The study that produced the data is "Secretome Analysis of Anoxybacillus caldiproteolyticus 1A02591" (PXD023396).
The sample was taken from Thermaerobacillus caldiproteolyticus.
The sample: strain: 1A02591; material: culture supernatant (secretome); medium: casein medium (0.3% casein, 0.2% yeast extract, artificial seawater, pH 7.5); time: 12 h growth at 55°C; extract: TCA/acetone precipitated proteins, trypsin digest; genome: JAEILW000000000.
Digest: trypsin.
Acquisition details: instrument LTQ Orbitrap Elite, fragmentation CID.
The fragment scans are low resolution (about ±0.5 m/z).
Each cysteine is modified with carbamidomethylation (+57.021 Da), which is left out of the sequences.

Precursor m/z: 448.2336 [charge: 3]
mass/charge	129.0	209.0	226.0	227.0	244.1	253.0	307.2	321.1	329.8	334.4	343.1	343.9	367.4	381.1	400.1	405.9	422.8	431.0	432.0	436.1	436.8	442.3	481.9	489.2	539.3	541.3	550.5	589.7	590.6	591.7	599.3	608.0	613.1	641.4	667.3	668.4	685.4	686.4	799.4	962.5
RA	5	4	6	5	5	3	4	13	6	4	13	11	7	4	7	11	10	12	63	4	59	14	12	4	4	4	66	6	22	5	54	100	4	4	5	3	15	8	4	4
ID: KDHYNPVRGEK (very strong)
Molecular formula: C58H91N19O18
Calculated monoisotopic mass: 1341.6789 Da
Bond coverage: 6 of 10
Measured neutral mass: 1341.679 Da
Order not fixed by the main ion series: P6-V7, R8-K11
Peak assignments: 608.0: y10^2+, 550.5: y9^2+, 590.6: b10-NH3^2+, 685.4: y6, 442.3: p-H2O^3+, 321.1: b5-NH3^2+ or b5-H2O^2+, 343.1: y6^2+, 481.9: y8^2+, 405.9: y10^3+, 686.4: y6 13C, 367.4: y9^3+, 329.8: b5^2+, 226.0: b2-H2O, 244.1: b2, 641.4: b5-NH3, 799.4: y7, 962.5: y8, 489.2: y4, 334.4: y6-H2O^2+, 541.3: y9-H2O^2+, 381.1: b3